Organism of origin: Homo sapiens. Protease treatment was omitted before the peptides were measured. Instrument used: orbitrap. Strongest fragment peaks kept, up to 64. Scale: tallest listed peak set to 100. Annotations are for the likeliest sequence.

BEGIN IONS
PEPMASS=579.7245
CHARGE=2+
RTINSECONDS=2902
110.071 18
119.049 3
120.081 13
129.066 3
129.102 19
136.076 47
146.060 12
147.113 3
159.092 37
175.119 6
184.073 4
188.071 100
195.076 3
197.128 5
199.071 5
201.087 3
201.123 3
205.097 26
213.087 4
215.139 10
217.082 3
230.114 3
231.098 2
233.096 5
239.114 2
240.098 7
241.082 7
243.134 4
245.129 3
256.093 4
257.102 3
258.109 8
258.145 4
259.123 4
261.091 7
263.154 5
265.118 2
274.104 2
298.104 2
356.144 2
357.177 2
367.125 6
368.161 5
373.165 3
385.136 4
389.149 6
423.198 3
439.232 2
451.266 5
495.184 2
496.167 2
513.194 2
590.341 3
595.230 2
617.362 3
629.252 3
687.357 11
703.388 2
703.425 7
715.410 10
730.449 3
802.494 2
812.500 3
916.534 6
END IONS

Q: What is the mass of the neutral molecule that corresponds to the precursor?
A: Using (m/z − 1.00728) × 2, the mass is 1157.434 Da.

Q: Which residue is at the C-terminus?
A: Tryptophan, i.e. W.

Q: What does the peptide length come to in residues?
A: Residues: 9.

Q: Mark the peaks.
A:
y_1	205.097
y_2	368.161
b_2	261.091
b_3	389.149
a_2	233.096
int(EGS-H2O)	256.093
int(EGS)	274.104
imm(Y)	136.076
imm(W)	159.092

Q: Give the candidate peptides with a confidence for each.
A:
1. MEQEGSEYW (98%)

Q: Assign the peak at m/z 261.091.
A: m/z 261.091 represents b_2, namely the first 2 residues (ME), charge 1+.

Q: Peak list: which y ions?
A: y1 and y2.